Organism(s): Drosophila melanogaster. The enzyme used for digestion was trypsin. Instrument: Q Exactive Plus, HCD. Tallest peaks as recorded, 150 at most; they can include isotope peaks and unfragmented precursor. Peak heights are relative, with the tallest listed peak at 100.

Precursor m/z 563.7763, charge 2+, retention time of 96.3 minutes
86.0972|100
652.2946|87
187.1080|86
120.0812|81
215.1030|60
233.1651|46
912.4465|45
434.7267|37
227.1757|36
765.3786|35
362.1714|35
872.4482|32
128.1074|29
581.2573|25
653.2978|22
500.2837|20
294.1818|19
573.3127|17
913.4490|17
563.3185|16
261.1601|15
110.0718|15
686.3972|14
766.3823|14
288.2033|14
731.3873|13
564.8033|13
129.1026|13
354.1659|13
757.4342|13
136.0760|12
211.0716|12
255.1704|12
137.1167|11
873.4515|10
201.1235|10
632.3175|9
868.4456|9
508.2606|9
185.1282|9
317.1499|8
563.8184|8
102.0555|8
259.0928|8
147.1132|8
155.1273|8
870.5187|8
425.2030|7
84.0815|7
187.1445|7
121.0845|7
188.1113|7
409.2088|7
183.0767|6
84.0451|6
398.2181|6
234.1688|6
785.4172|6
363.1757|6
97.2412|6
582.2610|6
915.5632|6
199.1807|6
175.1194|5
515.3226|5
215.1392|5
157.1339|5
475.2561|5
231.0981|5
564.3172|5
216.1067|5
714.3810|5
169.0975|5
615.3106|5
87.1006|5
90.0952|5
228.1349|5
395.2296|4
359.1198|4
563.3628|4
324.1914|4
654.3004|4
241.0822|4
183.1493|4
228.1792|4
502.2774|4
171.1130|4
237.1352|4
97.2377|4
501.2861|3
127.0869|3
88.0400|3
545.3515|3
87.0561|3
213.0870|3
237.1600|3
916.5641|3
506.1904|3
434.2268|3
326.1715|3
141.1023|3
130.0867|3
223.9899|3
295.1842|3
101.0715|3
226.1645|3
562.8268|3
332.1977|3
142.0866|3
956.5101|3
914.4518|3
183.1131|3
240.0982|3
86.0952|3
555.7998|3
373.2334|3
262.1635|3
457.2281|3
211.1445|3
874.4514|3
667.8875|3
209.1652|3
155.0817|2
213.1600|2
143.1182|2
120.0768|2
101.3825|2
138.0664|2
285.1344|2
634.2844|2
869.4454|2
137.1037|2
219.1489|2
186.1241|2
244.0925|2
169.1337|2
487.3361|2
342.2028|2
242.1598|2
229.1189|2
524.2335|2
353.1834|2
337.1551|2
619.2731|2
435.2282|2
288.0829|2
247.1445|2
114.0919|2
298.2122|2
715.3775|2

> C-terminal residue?
Lysine [K].

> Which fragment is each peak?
{"84.0815": "imm(K-NH3)", "86.0972": "imm(L/I)", "87.1006": "imm(L/I) iso1", "88.0400": "a1", "120.0812": "imm(F)", "121.0845": "imm(F) iso1", "129.1026": "y1-H2O", "130.0867": "y1-NH3", "147.1132": "y1", "157.1339": "internal IA-CO", "185.1282": "internal IA", "187.1080": "a2", "188.1113": "a2 iso1", "215.1030": "b2", "216.1067": "b2 iso1", "219.1489": "internal VF-CO", "233.1651": "internal FI-CO", "234.1688": "internal FI-CO iso1", "244.0925": "internal AGD", "247.1445": "internal VF", "261.1601": "internal FI", "262.1635": "internal FI iso1", "288.0829": "internal GDD", "294.1818": "y2", "295.1842": "y2 iso1", "332.1977": "internal FIA", "359.1198": "internal AGDD", "362.1714": "b3", "363.1757": "b3 iso1", "409.2088": "y3", "475.2561": "b4", "524.2335": "y4", "581.2573": "y5", "582.2610": "y5 iso1", "634.2844": "y6-H2O", "652.2946": "y6", "653.2978": "y6 iso1", "654.3004": "y6 iso2", "765.3786": "y7", "766.3823": "y7 iso1", "912.4465": "y8", "913.4490": "y8 iso1", "914.4518": "y8 iso2"}

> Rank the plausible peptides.
N[+0.9840]VFIAGDDFK, probability 98%

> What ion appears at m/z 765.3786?
m/z 765.3786 is assigned as y7, that is, the last 7 residues (IAGDDFK), charge 1+.

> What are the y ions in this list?
y1, y2, y3, y4, y5, y6, y7 and y8.